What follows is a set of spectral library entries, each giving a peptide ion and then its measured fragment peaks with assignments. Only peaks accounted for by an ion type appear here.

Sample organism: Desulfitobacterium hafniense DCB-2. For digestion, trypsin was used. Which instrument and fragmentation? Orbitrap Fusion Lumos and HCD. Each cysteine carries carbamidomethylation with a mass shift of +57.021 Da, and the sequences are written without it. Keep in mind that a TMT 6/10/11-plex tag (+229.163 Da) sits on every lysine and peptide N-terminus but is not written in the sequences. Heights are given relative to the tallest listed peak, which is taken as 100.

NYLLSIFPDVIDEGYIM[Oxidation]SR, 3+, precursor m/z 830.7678
120.081; 54% <imm F>
136.076; 8% <imm Y>
158.093; 4% <y1-NH3>
173.129; 4% <internal LS-CO>
175.120; 11% <y1>
183.113; 6% <internal LS-H2O>
185.093; 16% <internal PD-CO>
187.108; 2% <internal DV-CO>
201.124; 2% <internal LS>
213.088; 77% <internal PD>
215.104; 2% <internal DV>
229.119; 3% <internal ID>
230.171; 8% <whole tag>
245.078; 3% <internal DE>
245.126; 6% <y2-NH3>
262.152; 11% <y2>
302.099; 7% <internal DEG>
312.157; 29% <internal PDV>
316.220; 3% <a1>
334.177; 2% <internal GYI>
344.215; 22% <b1>
345.189; 7% <y3-CH4SO>
350.136; 4% <internal EGY>
360.157; 11% <internal FPD>
392.162; 2% <y3-NH3>
409.188; 5% <y3>
425.241; 4% <internal PDVI>
458.274; 8% <y4-CH4SO>
459.226; 2% <internal FPDV>
465.163; 5% <internal DEGY>
479.284; 14% <a2>
507.279; 64% <b2>
522.272; 4% <y4>
540.268; 5% <internal PDVID>
592.368; 10% <a3>
620.363; 83% <b3>
621.336; 5% <y5-CH4SO>
678.359; 35% <y6-CH4SO>
685.334; 3% <y5>
705.452; 5% <a4>
733.447; 62% <b4>
742.358; 14% <y6>
792.484; 9% <a5>
802.469; 95% <b5-H2O>
807.402; 46% <y7-CH4SO>
820.479; 100% <b5>
871.399; 11% <y7>
905.570; 11% <a6>
915.553; 34% <b6-H2O>
922.429; 52% <y8-CH4SO>
933.564; 29% <b6>
986.427; 19% <y8>
1035.513; 38% <y9-CH4SO>
1052.638; 6% <a7>
1080.632; 22% <b7>
1099.511; 10% <y9>
1134.581; 19% <y10-CH4SO>
1198.579; 3% <y10>
1249.609; 13% <y11-CH4SO>
1292.714; 6% <b9>
1313.603; 3% <y11>
1346.661; 42% <y12-CH4SO>
1410.659; 8% <y12>
1493.731; 3% <y13-CH4SO>
1494.730; 3% <y13-CH4SO 13C>
ID confidence: secure, 99%

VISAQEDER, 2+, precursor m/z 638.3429
101.071; 3% <imm Q>
102.055; 3% <imm E>
112.087; 3% <imm R-NH3>
157.109; 2% <y1-H2O>
158.093; 8% <y1-NH3>
159.077; 2% <internal SA>
175.119; 40% <y1>
200.104; 3% <internal AQ>
217.083; 2% <internal ED-CO>
227.067; 2% <internal ED-H2O>
230.171; 55% <whole tag>
245.078; 3% <internal ED>
258.109; 3% <internal QE>
286.152; 5% <y2-H2O>
287.136; 11% <y2-NH3>
301.245; 23% <a1>
304.162; 100% <y2>
329.147; 1% <internal AQE>
329.240; 35% <b1>
355.126; 2% <internal QED-H2O>
373.136; 2% <internal QED>
400.220; 1% <internal ISAQ>
402.163; 3% <y3-NH3>
414.329; 3% <a2>
416.180; 1% <internal SAQE>
419.190; 7% <y3>
442.324; 21% <b2>
501.362; 2% <a3>
511.346; 5% <b3-H2O>
529.357; 22% <b3>
531.207; 2% <y4-NH3>
548.232; 2% <y4>
572.399; 3% <a4>
582.383; 4% <b4-H2O>
600.393; 17% <b4>
629.339; 2% <precursor-H2O^2>
659.264; 1% <y5-NH3>
676.292; 1% <y5>
700.457; 4% <a5>
728.453; 11% <b5>
747.329; 5% <y6>
829.501; 2% <a6>
834.361; 14% <y7>
857.496; 7% <b6>
929.433; 2% <y8-H2O>
947.445; 24% <y8>
955.496; 1% <b7-NH3>
972.522; 32% <b7>
ID confidence: secure, 99%